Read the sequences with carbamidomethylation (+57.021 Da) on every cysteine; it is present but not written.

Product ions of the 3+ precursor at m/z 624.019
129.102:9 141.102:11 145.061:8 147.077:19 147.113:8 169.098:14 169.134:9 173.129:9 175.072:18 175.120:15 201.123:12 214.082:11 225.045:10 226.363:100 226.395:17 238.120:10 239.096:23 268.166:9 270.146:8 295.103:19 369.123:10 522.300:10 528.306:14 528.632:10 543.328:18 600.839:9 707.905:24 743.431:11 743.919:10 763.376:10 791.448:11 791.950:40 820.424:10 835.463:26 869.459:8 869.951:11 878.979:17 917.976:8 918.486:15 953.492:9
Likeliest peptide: LSSPATLN(deam)SRVATVSLPR (prob. 90%)
Mods: deamidation on N8
Monoisotopic mass: 1869.0320 Da
Share of listed intensity explained: 33%
Backbone bonds with an ion: 8 of 17
Protein's organism: Sus scrofa
Stretches of unproven order: P4-A5, T6-L7, S9-V11, A12-P17
Explained peaks:
y15++: 791.950
y16++: 835.463
y13++: 707.905
y10++: 543.328
y17++: 878.979
y1: 175.120
y15+++: 528.306
b2: 201.123
y7: 743.431
y11++: 600.839
a2: 173.129
b3-H2O: 270.146

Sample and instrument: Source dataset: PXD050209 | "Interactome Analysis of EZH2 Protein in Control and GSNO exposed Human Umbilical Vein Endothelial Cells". The sample under study is from Homo sapiens. Experimental condition: strain: HUVEC; material: endothelial cell lysate; extract: EZH2 immunoprecipitate. The digest was prepared with trypsin. The instrument was Orbitrap Exploris 240, and the fragmentation method was HCD.